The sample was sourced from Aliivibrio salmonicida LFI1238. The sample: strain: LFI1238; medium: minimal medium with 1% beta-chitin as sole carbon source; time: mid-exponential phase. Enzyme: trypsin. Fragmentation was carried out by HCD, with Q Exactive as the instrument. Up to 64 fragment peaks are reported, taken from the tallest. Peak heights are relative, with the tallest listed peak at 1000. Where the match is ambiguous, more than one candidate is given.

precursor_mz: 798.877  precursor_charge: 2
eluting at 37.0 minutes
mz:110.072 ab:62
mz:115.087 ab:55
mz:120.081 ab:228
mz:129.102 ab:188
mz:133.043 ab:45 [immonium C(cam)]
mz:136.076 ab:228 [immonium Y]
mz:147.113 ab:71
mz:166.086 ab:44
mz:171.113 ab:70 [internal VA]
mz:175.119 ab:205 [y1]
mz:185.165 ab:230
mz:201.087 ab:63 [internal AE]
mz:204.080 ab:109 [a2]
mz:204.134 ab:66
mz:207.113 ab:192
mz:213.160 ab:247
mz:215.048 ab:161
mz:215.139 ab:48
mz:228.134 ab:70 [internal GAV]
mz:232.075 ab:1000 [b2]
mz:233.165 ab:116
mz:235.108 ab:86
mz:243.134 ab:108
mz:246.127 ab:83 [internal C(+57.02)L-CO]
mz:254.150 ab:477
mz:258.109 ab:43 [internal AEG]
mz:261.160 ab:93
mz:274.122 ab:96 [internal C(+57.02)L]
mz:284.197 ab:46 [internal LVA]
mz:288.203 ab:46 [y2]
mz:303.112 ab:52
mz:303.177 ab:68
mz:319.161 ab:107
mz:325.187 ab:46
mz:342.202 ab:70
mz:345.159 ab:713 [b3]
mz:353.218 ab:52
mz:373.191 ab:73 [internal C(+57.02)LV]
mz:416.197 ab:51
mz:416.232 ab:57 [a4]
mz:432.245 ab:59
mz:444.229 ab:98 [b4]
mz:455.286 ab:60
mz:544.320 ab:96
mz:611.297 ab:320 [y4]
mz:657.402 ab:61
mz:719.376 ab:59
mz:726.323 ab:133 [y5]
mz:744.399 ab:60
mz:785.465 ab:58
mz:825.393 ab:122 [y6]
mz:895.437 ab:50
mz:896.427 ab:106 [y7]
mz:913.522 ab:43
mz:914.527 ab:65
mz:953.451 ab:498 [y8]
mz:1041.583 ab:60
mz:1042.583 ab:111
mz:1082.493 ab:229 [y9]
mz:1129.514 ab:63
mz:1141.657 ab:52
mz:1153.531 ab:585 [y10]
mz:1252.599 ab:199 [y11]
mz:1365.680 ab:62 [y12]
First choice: AC(+57.02)LVAEGAVDC(+57.02)YLR, 99%
Elemental formula: C67H109N19O22S2; Intensity explained: 58%; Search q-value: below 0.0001; Organism: Aliivibrio salmonicida; Observed mass: 1595.739 Da; Order taken from the database: A1-C2, C11-Y12
Likely also present: LVLEVQQQIGGGVVR, 2+, precursor 797.97. Ions: b2 213.160, b4 455.286, y6 544.320, y7 657.402, y8 785.465, y9 913.522, y10 1041.583